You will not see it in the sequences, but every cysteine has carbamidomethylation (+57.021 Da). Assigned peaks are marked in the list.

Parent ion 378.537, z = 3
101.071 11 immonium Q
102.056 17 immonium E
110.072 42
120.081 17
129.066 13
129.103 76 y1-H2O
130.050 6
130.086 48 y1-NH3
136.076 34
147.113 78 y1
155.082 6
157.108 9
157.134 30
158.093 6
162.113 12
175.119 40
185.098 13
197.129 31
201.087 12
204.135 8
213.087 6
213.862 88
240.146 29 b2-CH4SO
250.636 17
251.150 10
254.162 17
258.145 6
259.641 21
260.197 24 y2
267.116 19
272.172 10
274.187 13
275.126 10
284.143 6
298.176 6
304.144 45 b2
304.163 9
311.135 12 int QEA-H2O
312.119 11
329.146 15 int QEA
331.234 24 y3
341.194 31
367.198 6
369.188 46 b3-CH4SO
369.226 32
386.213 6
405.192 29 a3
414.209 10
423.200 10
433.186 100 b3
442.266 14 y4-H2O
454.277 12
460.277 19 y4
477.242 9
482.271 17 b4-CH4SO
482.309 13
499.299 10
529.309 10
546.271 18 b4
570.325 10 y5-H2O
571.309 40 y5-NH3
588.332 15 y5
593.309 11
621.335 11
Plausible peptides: {"RM[Oxidation]EIQEAIK": "99%"}
Modifications: oxidation on M2 | Bond coverage: 7 of 8 | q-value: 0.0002 | Order not shown by the fragments: R1-M2

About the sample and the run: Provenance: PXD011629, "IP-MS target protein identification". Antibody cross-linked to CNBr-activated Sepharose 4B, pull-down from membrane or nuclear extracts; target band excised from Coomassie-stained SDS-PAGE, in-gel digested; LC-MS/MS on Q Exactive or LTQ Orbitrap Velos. The sample: material: SDS-PAGE gel band of immunoprecipitate; treatment: immunoprecipitation with monoclonal antibody; extract: antibody pull-down, in-gel digest. The proteins were cleaved with trypsin. Fragmentation by HCD.